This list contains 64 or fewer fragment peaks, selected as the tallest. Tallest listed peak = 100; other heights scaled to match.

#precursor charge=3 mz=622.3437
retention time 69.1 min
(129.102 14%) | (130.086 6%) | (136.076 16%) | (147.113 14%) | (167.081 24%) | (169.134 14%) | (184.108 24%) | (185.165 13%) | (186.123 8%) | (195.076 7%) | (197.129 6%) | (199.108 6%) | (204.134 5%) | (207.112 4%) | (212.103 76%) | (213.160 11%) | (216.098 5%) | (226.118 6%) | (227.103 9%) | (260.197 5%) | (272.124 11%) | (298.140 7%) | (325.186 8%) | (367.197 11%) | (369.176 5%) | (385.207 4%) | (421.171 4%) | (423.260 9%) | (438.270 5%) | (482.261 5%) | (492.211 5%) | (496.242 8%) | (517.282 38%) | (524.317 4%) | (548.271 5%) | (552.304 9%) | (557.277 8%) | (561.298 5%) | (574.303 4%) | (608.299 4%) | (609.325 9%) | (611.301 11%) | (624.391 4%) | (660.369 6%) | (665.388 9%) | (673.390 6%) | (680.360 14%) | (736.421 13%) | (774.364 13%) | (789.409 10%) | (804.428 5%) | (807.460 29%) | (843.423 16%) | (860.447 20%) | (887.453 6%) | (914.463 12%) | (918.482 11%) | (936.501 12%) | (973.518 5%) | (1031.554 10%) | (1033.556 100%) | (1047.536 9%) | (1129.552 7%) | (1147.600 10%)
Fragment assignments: 129.102 y1-H2O, 130.086 y1-NH3, 136.076 imm(Y), 147.113 y1, 186.123 b2, 204.134 y2, 367.197 y3, 496.242 y4, 524.317 b6, 609.325 y5, 680.360 y6, 843.423 y7, 914.463 y8, 1129.552 y10
Best hit: GKLPGAVISQAYALEYGK
ID confidence: confident
Mass error: -0.1 ppm | Intensity explained: 19% | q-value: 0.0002 | Species: Paracoccus denitrificans | Precursor neutral mass: 1864.009 Da
Looks chimeric with: GDVIAEVADLSR [z=2] - 272.124 b3, 385.207 b4, 561.298 y5, 660.369 y6, 789.409 y7, 860.447 y8

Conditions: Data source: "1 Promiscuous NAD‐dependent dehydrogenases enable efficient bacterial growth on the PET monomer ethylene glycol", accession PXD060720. The sample comes from Paracoccus denitrificans SD1. Recorded for this sample: material: cells. The digest was prepared with trypsin. Spectra were acquired by HCD fragmentation; the instrument was Orbitrap Exploris 480.